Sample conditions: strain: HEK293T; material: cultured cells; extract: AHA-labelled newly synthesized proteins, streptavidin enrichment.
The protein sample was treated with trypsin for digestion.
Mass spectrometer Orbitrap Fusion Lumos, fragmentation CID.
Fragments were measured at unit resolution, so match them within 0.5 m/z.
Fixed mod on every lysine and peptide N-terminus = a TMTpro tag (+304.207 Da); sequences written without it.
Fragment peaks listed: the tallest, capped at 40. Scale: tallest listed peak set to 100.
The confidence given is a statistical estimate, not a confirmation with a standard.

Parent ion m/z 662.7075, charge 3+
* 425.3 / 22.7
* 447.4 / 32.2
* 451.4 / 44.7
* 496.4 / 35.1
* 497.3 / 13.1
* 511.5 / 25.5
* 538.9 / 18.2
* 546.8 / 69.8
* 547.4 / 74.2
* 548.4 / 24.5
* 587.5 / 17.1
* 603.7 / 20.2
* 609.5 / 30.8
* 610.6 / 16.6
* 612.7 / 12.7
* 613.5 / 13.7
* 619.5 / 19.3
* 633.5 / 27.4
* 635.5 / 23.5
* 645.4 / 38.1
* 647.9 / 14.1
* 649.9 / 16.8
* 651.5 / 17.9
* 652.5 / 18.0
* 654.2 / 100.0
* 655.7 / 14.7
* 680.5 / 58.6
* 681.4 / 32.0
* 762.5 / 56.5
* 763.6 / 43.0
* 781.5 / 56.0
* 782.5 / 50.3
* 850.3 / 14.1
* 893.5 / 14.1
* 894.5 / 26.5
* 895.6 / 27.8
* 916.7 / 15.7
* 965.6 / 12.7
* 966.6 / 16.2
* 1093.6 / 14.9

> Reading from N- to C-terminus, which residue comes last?
Arginine (R)

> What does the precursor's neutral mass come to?
The calculation (m/z − 1.00728) × 3 returns 1985.101 Da.

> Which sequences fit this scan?
NTIEMQAITALAHLR, 99%

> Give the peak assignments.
[(425.3, "y3+"), (496.4, "y4+"), (497.3, "y4+ iso1"), (511.5, "b6++"), (546.8, "b7++"), (547.4, "y10++"), (609.5, "y5+"), (633.5, "b3+"), (654.2, "b9++"), (680.5, "y6+"), (681.4, "y6+ iso1"), (762.5, "b4+"), (781.5, "y7+ or b12++"), (850.3, "b13++"), (893.5, "b5+"), (894.5, "y8+"), (965.6, "y9+"), (1093.6, "y10+")]

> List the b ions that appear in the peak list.
b3, b4, b5, b6, b7, b9 and b13.

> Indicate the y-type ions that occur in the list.
y3, y4, y5, y6, y8, y9 and y10.

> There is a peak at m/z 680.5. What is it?
The identity of the m/z 680.5 peak is y6+: the last 6 residues (ALAHLR), charge 1+.